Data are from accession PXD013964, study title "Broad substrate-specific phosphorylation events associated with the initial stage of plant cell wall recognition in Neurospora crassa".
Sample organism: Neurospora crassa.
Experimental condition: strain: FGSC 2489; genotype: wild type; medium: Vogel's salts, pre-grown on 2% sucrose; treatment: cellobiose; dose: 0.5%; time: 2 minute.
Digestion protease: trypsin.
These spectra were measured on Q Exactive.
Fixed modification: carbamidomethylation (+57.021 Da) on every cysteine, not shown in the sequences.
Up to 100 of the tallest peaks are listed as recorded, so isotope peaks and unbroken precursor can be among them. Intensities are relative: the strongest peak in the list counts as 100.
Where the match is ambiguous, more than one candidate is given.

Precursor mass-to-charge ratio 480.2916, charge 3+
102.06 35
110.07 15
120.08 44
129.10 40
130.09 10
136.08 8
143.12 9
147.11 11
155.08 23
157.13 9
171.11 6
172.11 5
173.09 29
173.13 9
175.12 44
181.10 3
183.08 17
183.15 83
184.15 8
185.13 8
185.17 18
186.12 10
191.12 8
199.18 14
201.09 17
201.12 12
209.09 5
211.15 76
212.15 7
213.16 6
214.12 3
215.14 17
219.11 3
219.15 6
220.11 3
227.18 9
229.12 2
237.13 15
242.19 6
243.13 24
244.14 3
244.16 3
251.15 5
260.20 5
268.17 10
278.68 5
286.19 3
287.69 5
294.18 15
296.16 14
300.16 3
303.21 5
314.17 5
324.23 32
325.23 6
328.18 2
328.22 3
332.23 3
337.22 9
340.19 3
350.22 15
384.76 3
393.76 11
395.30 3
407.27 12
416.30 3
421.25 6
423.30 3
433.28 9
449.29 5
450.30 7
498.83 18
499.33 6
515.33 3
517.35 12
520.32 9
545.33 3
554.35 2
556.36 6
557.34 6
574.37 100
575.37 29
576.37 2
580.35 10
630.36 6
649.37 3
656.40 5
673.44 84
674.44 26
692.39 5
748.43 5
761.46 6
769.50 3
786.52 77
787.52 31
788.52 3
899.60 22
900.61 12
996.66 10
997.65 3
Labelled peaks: a1+ (102.06); internal AL-CO (157.13); a2+ (173.09); y1+ (175.12); b2-H2O+ (183.08); internal PL-CO (183.15); internal PL-CO M+1 (184.15); internal AL (185.13); internal LV-CO (185.17); internal LL-CO (199.18); b2+ (201.09); internal PL (211.15); internal PL M+1 (212.15); internal LV (213.16); internal TL (215.14); internal LL (227.18); internal LK (242.19); internal LE (243.13); internal LE M+1 (244.14); y5-H2O++ (278.68); y2-NH3+ (286.19); y5++ (287.69); b3-H2O+ (296.16); y2+ (303.21); b3+ (314.17); internal PLL (324.23); internal PLL M+1 (325.23); y6-H2O++ (328.22); y6++ (337.22); internal LEP (340.19); y7-H2O++ (384.76); y7++ (393.76); y3+ (416.30); internal PLLV (423.30); y8++ (450.30); y9++ (498.83); y4-H2O+ (499.33); y4+ (517.35); y10-H2O++ (554.35); y5-H2O+ (556.36); y5-NH3+ (557.34); y5+ (574.37); y5+ M+1 (575.37); y5+ M+2 (576.37); y6-NH3+ (656.40); y6+ (673.44); y6+ M+1 (674.44); b7-H2O+ (748.43); y7-NH3+ (769.50); y7+ (786.52); y7+ M+1 (787.52); y7+ M+2 (788.52); y8+ (899.60); y8+ M+1 (900.61); y9+ (996.66)
Candidate: EALEPLLVGTLKR
Reliability: 99%
Calculated monoisotopic mass: 1437.8555 Da
Precursor mass error: -1.8 ppm
Bonds covered: 11 of 12
Source protein: Probable cytochrome b5 (B23L21.190, Q9P5L0)
Position in protein: 67-79